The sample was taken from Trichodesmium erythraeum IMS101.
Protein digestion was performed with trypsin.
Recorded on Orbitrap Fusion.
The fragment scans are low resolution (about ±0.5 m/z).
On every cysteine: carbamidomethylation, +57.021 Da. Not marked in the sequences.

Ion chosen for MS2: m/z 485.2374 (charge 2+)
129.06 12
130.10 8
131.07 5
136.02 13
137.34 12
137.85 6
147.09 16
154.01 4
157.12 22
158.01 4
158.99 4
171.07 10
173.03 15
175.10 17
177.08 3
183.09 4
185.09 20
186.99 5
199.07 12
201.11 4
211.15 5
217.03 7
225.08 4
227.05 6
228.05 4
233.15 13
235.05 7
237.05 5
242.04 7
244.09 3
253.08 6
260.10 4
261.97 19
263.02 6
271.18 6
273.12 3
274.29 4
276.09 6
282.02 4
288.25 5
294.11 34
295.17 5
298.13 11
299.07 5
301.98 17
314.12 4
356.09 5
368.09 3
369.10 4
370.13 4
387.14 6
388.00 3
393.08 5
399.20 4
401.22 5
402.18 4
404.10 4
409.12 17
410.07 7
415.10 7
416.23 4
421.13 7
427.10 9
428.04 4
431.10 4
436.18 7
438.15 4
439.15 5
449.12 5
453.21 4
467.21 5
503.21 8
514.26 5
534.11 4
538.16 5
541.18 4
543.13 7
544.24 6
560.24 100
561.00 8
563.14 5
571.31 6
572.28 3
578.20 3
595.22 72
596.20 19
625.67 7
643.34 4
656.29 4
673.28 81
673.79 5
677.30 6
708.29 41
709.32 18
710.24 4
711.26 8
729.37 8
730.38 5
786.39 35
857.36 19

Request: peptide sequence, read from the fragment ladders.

Precursor at m/z 485.2374 and 2+, hence neutral mass 968.460 Da.

y series (read from the C-terminus; start 19.018, water plus a proton):
y1 147.09: +128.07 = K/Q
y2 294.11: +147.02 = F
y3 409.12: +115.01 = D
y4 538.16: +129.04 = E
y5 595.22: +57.06 = G
y6 708.29: +113.07 = L/I
The whole peptide (MH+) lies 261.18 above the last y ion, matching perhaps C(+57.02) + T, or F + N, or M(+15.99) + N (order unknown)

Result: [261.18]LGEDF(K/Q), incomplete where a mass is shown. Read L as L or I.

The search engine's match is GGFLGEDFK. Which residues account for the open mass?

The gap of 261.18 is GGF, calculated 261.111.
Peptide mass: 968.460 Da (calculated).

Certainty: firm, 99%
Ion assignments: {"y1": 147.09, "y2": 294.11, "y3": 409.12, "y4": 538.16, "y5": 595.22, "y5^2+": 298.13, "y6": 708.29, "b3": 261.97, "y1-18": 129.06, "y2-18": 276.09, "y5-17": 578.20, "b3-18": 244.09, "y5 iso1": 596.20, "y6 iso1": 709.32}